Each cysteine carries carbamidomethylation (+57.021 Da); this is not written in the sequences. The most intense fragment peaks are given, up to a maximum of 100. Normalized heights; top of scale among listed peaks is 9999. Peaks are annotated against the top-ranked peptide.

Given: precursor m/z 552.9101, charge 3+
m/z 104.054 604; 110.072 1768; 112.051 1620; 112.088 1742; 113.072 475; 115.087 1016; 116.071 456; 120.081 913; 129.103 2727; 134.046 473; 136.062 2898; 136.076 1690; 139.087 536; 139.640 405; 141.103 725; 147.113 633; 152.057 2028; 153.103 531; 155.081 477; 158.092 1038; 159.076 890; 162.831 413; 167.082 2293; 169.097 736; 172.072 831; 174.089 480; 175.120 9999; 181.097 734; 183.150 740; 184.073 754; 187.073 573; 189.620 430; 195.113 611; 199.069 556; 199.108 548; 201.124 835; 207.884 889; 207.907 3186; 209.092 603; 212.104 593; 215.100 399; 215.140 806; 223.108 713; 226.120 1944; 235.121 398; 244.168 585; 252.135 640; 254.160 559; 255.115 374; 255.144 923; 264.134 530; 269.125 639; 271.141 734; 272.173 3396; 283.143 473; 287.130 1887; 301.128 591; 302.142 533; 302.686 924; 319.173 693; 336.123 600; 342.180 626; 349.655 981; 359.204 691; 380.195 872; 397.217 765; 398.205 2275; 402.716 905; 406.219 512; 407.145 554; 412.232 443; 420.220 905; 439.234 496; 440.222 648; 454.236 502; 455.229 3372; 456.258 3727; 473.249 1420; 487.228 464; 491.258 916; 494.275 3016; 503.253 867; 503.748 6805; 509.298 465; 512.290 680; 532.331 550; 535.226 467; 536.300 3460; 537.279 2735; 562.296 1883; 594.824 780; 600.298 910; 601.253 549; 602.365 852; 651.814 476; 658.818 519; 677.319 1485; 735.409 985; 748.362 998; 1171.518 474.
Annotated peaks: y1 +R at 175.120 | y3 +GS at 319.173 | y4 +T at 420.220 | y5 +A at 491.258 | y6 +A at 562.296 | y7 +D at 677.319 | y8 +A at 748.362 | y1-NH3 at 158.092 | y3-NH3 at 302.142 | y5-H2O at 473.249 | b3-H3PO4 at 407.145 | b5-H3PO4 at 601.253 | b5-H3PO4²⁺ at 301.128 | b6-H3PO4²⁺ at 349.655 | imm. R-NH3 at 112.088
Sequence: T[+79.9663]RS[+79.9663]PPPLADAATGSR (very strong, 99%)
Mods: phosphorylation on T1 and phosphorylation on S3
Chemical formula: C62H107N21O28P2
Calculated mass: 1655.7070 Da
Error: +0.9 ppm
Intensity explained: 21%
Bond coverage: 7 of 14
Source protein: Pre-mRNA-splicing factor cwc22 (msp-1, Q7RX84)
Position in protein: 948-962
Organism: Neurospora crassa
Neutral mass: 1655.708 Da

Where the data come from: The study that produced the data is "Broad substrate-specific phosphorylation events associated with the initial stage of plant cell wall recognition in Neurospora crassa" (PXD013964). The sample derives from Neurospora crassa. Experimental condition: strain: FGSC 2489; genotype: wild type; medium: Vogel's salts, pre-grown on 2% sucrose; treatment: cellobiose; dose: 0.5%; time: 2 minute; extract: IMAC phosphopeptide enrichment. The protease here was trypsin. Tandem mass spectra were obtained on Q Exactive.